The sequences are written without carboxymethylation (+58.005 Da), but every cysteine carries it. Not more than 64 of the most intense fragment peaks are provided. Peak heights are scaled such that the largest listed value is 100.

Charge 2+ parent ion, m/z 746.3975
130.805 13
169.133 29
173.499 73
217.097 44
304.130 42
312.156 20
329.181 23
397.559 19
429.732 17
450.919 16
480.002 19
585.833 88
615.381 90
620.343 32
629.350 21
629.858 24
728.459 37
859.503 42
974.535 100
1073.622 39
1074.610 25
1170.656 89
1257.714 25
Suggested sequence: FSSPVDMLGLVQAK (firm, 99%)
Modified residues: none
Monoisotopic mass: 1490.7803 Da
Precursor error: +0.1 ppm
Share of listed intensity explained: 72%
Backbone bonds with an ion: 7 of 13
Neutral mass: 1490.780 Da
Stretches of unproven order: F1-S2, G9-K14
Labelled peaks:
130.805 13 ?
169.133 29 ?
173.499 73 ?
217.097 44 b2-H2O
304.130 42 b3-H2O
312.156 20 int. PVD
329.181 23 y3-NH3
397.559 19 ?
429.732 17 ?
450.919 16 ?
480.002 19 ?
585.833 88 y11++
615.381 90 y6
620.343 32 y12-H2O++
629.350 21 y12++
629.858 24 ?
728.459 37 y7
859.503 42 y8
974.535 100 y9
1073.622 39 y10
1074.610 25 ?
1170.656 89 y11
1257.714 25 ?

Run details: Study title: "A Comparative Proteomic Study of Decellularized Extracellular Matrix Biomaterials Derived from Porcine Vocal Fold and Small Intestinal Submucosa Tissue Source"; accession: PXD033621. The sample originates from Sus scrofa. Experimental condition: material: vocal fold; treatment: native (not decellularized). The digest was prepared with trypsin. Mass spectrometer: Orbitrap Fusion.